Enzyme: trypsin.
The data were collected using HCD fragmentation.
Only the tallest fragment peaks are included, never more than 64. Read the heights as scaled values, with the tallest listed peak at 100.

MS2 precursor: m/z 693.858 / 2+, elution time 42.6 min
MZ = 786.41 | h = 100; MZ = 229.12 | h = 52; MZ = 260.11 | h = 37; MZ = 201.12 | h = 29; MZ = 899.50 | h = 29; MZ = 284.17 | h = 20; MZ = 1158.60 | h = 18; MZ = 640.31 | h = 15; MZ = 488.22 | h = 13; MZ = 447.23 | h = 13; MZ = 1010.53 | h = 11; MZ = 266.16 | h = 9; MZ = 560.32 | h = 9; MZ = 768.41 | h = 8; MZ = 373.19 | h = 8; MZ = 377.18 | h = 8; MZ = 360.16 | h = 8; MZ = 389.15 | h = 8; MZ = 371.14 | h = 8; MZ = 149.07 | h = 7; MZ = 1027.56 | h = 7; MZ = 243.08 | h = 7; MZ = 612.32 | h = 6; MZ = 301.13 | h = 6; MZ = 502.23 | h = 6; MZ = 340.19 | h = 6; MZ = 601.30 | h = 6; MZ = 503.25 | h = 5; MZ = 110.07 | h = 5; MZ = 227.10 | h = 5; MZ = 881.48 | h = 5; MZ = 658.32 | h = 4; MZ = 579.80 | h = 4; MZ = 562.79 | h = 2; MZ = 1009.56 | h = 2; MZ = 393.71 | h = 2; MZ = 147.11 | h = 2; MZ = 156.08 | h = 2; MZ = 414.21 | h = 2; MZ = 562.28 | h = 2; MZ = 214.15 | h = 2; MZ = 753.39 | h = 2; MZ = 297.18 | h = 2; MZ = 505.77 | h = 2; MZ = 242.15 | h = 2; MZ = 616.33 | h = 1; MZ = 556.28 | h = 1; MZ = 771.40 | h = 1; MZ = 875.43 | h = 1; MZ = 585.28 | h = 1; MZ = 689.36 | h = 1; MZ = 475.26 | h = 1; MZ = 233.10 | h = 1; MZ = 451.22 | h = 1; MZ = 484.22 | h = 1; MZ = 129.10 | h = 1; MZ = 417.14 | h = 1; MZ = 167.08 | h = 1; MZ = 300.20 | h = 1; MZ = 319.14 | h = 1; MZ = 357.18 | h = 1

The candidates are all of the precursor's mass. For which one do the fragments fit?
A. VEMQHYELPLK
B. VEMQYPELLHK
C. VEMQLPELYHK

Best fit: C
b and y ions matched to peaks: 9 for A, 9 for B and 15 for C.

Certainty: almost certain
Fragment matches:
110.07,immonium H
129.10,y1-18
147.11,y1
201.12,a2
214.15,internal QL-28
227.10,internal PE
229.12,b2
242.15,internal QL
260.11,internal MQ
266.16,y2-18
284.17,y2
301.13,internal YH
340.19,internal LPE
360.16,b3
371.14,internal EMQ-18
373.19,internal MQL
389.15,internal EMQ
393.71,y6^2
414.21,internal LYH
447.23,y3
488.22,b4
502.23,internal EMQL
503.25,internal PELY
505.77,y8-17^2
560.32,y4
579.80,y9^2
601.30,b5
640.31,internal PELYH
689.36,y5
768.41,y6-18
786.41,y6
881.48,y7-18
899.50,y7
1010.53,y8-17
1027.56,y8
1158.60,y9